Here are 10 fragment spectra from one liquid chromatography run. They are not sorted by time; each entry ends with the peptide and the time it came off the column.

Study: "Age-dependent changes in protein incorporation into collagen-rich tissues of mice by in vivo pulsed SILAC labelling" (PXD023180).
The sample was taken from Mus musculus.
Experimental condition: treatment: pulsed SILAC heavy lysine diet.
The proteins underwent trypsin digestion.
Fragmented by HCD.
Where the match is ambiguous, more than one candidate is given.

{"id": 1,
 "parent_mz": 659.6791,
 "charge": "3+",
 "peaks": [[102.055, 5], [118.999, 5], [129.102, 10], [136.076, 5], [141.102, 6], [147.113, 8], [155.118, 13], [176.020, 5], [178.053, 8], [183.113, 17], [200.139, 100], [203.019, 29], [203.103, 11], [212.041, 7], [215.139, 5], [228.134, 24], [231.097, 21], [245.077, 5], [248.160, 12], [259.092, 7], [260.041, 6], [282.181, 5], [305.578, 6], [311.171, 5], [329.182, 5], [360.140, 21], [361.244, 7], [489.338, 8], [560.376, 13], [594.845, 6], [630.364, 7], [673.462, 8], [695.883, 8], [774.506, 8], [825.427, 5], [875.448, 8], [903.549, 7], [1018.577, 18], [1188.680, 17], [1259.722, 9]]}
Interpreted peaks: 147.113 y1+, 248.160 y2+, 361.244 y3+, 489.338 y4+, 560.376 y5+, 673.462 y6+, 774.506 y7+, 903.549 y8+, 1018.577 y9+, 1188.680 y11+, 594.845 y11++, 1259.722 y12+, 630.364 y12++, 695.883 y13++, 875.448 y16++, 228.134 b2+, 329.182 b3+, 129.102 y1-H2O+, 311.171 b3-H2O+, 200.139 a2+, 203.103 int. TE-CO, 215.139 int. LT, 231.097 int. TE, 245.077 int. DE, 259.092 int. EE, 360.140 int. TEE, 102.055 E immonium
Peptide call: NLTEEMAGLDETIAKLTK
Estimated confidence: 99%
Other contenders: n/a
Retention time: 63.3 min

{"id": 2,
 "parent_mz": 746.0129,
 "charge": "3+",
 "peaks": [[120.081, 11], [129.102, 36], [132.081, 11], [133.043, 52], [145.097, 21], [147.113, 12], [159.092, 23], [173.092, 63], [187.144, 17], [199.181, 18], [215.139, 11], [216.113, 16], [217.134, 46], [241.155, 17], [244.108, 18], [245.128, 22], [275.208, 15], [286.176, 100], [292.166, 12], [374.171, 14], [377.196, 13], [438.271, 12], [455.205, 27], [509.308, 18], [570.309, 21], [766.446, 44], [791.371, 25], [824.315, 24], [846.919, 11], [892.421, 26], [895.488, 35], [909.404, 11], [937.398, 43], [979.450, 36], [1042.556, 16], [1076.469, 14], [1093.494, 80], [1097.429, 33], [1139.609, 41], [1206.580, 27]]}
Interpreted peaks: 147.113 y1+, 275.208 y2+, 438.271 y3+, 509.308 y4+, 766.446 y7+, 895.488 y8+, 1042.556 y9+, 1139.609 y10+, 570.309 y10++, 244.108 b2+, 824.315 b7+, 937.398 b8+, 1097.429 b9+, 129.102 y1-H2O+, 216.113 a2+, 909.404 a8+, 374.171 int. PFE, 120.081 F immonium, 133.043 C(cam) immonium, 159.092 W immonium
Peptide call: GWGPHC(cam)EIC(cam)PFEGTVAYKK
Estimated confidence: 99%
Other contenders: n/a
Probable second peptide in the scan: TALINSTGEEVAMR (2+, m/z 746.38): 173.092 b2+, 286.176 b3+, 377.196 y3+, 791.371 y7+, 892.421 y8+, 979.450 y9+, 1093.494 y10+, 1206.580 y11+
Retention time: 40.1 min

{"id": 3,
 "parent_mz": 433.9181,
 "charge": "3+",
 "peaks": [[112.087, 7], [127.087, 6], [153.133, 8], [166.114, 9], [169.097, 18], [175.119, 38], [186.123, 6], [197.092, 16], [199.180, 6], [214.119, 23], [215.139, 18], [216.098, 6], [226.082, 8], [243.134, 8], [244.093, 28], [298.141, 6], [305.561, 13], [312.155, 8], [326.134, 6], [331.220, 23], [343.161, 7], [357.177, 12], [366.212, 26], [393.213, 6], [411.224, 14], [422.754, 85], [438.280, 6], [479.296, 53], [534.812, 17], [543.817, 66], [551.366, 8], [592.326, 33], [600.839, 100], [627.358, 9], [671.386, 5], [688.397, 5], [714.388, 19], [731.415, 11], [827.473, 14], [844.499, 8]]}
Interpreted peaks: 175.119 y1+, 331.220 y2+, 166.114 y2++, 731.415 y6+, 366.212 y6++, 844.499 y7+, 422.754 y7++, 479.296 y8++, 543.817 y9++, 600.839 y10++, 214.119 b2+, 343.161 b3+, 627.358 y5-NH3+, 714.388 y6-NH3+, 827.473 y7-NH3+, 534.812 y9-H2O++, 592.326 y10-NH3++, 197.092 b2-NH3+, 326.134 b3-NH3+, 186.123 a2+, 215.139 int. EI-CO, 216.098 int. NE-CO, 226.082 int. NE-H2O, 243.134 int. EI, 244.093 int. NE, 357.177 int. NEI, 112.087 R-NH3 immonium
Peptide call: VNEILSALERR
Estimated confidence: 99%
Other contenders: n/a
Retention time: 42.7 min

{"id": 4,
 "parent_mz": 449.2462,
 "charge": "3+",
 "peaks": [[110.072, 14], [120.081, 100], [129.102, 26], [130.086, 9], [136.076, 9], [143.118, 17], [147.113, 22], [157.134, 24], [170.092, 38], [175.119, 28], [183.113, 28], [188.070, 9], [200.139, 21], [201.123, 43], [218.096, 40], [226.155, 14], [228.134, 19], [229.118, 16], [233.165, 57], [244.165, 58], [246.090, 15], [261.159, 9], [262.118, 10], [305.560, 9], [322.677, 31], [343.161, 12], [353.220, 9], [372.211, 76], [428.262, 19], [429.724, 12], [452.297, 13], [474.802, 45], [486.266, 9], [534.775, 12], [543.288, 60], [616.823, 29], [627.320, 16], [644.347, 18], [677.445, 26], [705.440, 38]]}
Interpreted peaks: 175.119 y1+, 644.347 y5+, 322.677 y5++, 372.211 y6++, 429.724 y7++, 486.266 y8++, 543.288 y9++, 616.823 y10++, 261.159 b2+, 627.320 y5-NH3+, 534.775 y9-NH3++, 233.165 a2+, 200.139 int. NL-CO, 201.123 int. LD-CO, 228.134 int. NL, 229.118 int. LD, 262.118 int. FN, 343.161 int. NLD, 120.081 F immonium
Peptide call: LFNLDVPESRR
Estimated confidence: 99%
Other contenders: n/a
Retention time: 40.4 min

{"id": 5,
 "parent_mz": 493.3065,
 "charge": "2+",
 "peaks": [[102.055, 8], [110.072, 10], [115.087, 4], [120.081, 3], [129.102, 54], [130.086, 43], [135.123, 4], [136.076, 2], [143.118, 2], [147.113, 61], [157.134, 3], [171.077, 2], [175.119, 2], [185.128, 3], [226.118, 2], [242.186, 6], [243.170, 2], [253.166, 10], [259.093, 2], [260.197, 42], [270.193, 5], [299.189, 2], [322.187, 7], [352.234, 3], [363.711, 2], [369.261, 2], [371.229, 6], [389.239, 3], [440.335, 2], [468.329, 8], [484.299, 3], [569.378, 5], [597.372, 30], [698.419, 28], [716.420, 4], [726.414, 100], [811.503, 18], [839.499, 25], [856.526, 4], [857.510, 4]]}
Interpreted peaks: 147.113 y1+, 260.197 y2+, 389.239 y3+, 716.420 y6+, 270.193 b2+, 369.261 b3+, 468.329 b4+, 597.372 b5+, 299.189 b5++, 726.414 b6+, 363.711 b6++, 839.499 b7+, 129.102 y1-H2O+, 130.086 y1-NH3+, 242.186 y2-H2O+, 243.170 y2-NH3+, 371.229 y3-H2O+, 253.166 b2-NH3+, 352.234 b3-NH3+, 440.335 a4+, 569.378 a5+, 698.419 a6+, 811.503 a7+, 484.299 precursor-H2O++, 259.093 int. EE, 102.055 E immonium
Peptide call: LRVVEELK
Estimated confidence: 99%
Other contenders: n/a
Retention time: 30.6 min

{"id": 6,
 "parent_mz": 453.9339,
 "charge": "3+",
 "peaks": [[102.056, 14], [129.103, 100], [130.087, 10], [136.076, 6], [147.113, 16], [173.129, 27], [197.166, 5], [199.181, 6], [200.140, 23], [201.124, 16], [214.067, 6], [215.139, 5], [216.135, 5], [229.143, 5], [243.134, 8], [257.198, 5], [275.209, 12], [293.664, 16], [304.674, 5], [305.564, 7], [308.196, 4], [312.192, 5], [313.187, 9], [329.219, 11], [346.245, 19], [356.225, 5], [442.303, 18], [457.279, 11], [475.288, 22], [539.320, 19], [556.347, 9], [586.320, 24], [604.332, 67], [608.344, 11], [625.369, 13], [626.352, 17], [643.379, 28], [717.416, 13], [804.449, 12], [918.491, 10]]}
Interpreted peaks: 147.113 y1+, 275.209 y2+, 346.245 y3+, 475.288 y4+, 604.332 y5+, 717.416 y6+, 804.449 y7+, 918.491 y8+, 216.135 b2+, 329.219 b3+, 442.303 b4+, 556.347 b5+, 643.379 b6+, 129.103 y1-H2O+, 130.087 y1-NH3+, 257.198 y2-H2O+, 457.279 y4-H2O+, 229.143 y4-H2O++, 586.320 y5-H2O+, 293.664 y5-H2O++, 312.192 b3-NH3+, 539.320 b5-NH3+, 625.369 b6-H2O+, 626.352 b6-NH3+, 313.187 b6-H2O++, 173.129 int. SL-CO, 200.140 int. AK, 201.124 int. SL, 215.139 int. LE-CO, 243.134 int. LE, 102.056 E immonium
Peptide call: KSLLNSLEEAKK
Estimated confidence: 99%
Other contenders: n/a
Retention time: 31.1 min

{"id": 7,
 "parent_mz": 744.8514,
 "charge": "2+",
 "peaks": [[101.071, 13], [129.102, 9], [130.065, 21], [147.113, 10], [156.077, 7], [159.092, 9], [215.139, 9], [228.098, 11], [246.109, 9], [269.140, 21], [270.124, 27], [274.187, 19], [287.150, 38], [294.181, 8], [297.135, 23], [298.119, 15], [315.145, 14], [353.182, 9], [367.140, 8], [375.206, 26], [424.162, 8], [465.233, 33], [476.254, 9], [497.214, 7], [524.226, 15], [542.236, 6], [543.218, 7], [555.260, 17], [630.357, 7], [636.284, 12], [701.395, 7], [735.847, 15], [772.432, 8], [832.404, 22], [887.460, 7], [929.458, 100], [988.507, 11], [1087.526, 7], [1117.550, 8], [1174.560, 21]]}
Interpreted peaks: 147.113 y1+, 375.206 y3+, 476.254 y4+, 636.284 y5+, 832.404 y7+, 929.458 y8+, 465.233 y8++, 1087.526 y10+, 1174.560 y11+, 315.145 b2+, 129.102 y1-H2O+, 297.135 b2-H2O+, 298.119 b2-NH3+, 542.236 b5-H2O+, 543.218 b5-NH3+, 101.071 a1+, 287.150 a2+, 735.847 precursor-H2O++, 228.098 int. SGT-H2O, 246.109 int. SGT, 294.181 int. PPV, 353.182 int. GTPP, 555.260 int. PPVC(cam)T, 159.092 W immonium
Peptide call: QWSGTPPVC(cam)TPMK
Estimated confidence: 99%
Other contenders: n/a
Retention time: 39.2 min

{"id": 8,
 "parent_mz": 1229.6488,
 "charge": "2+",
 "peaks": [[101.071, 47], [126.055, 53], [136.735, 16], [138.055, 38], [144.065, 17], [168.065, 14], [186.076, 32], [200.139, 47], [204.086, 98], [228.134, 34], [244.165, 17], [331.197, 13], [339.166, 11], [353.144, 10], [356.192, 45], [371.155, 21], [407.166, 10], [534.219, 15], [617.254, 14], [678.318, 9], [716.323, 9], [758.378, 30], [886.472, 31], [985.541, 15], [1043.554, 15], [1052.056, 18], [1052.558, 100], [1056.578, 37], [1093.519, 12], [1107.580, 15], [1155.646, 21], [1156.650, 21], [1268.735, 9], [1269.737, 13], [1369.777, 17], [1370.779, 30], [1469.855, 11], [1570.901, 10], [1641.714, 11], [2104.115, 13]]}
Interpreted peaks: 244.165 y2+, 331.197 y3+, 758.378 y7+, 886.472 y8+, 985.541 y9+, 1056.578 y10+, 1155.646 y11+, 1268.735 y12+, 1369.777 y13+, 1052.056 y20++, 228.134 b2+, 356.192 b3+, 1107.580 y21-NH3++, 339.166 b3-NH3+, 200.139 a2+, 371.155 int. PGSE, 534.219 int. PGSEY, 101.071 Q immonium, 1156.650 y11+ isotope, 1269.737 y12+ isotope
Peptide call: NLQPGSEYTVTLVAVKGNQQSPK
Estimated confidence: 99%
Other contenders: n/a
Retention time: 41.8 min

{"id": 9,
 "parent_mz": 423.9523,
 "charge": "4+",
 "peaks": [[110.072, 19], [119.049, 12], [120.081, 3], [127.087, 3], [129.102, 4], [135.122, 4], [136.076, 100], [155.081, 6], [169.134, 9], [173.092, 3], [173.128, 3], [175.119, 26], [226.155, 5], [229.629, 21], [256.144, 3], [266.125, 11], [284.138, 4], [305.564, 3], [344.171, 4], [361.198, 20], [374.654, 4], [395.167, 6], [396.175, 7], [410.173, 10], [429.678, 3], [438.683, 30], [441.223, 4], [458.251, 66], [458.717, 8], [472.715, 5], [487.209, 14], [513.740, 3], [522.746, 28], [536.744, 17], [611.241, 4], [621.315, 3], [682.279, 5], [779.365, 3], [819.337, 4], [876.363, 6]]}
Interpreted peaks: 175.119 y1+, 361.198 y2+, 458.251 y3+, 229.629 y3++, 621.315 y4+, 266.125 b3+, 395.167 b4+, 611.241 b6+, 682.279 b7+, 819.337 b8+, 410.173 b8++, 876.363 b9+, 438.683 b9++, 487.209 b10++, 536.744 b11++, 344.171 y2-NH3+, 441.223 y3-NH3+, 429.678 b9-H2O++, 127.087 int. GP-CO, 155.081 int. GP, 256.144 int. PW-CO, 284.138 int. PW, 110.072 H immonium, 136.076 Y immonium
Peptide call: AGHESEAHGPVYPWR
Estimated confidence: 99%
Other contenders: n/a
Retention time: 29.4 min

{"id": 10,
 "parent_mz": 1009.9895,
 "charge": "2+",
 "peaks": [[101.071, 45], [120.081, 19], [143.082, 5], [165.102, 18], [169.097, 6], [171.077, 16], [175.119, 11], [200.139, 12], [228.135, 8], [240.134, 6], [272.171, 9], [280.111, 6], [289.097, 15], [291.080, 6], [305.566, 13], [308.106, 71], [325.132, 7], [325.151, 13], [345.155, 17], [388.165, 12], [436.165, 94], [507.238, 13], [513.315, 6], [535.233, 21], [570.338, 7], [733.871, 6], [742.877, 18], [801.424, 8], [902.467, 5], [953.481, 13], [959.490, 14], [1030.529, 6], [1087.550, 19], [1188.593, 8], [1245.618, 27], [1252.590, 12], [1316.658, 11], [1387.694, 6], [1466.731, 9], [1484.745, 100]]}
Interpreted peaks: 175.119 y1+, 513.315 y5+, 570.338 y6+, 801.424 y9+, 902.467 y10+, 959.490 y11+, 1030.529 y12+, 1087.550 y13+, 1188.593 y14+, 1245.618 y15+, 1316.658 y16+, 1387.694 y17+, 1484.745 y18+, 742.877 y18++, 308.106 b2+, 436.165 b3+, 535.233 b4+, 1466.731 y18-H2O+, 733.871 y18-H2O++, 280.111 a2+, 507.238 a4+, 143.082 int. AA, 169.097 int. PA, 200.139 int. QV-CO, 228.135 int. QV, 240.134 int. PAA, 289.097 int. C(cam)Q, 388.165 int. C(cam)QV, 101.071 Q immonium, 120.081 F immonium
Peptide call: FC(cam)QVPAAGTGAGTGSSGPGLAR
Estimated confidence: 99%
Other contenders: n/a
Retention time: 37.0 min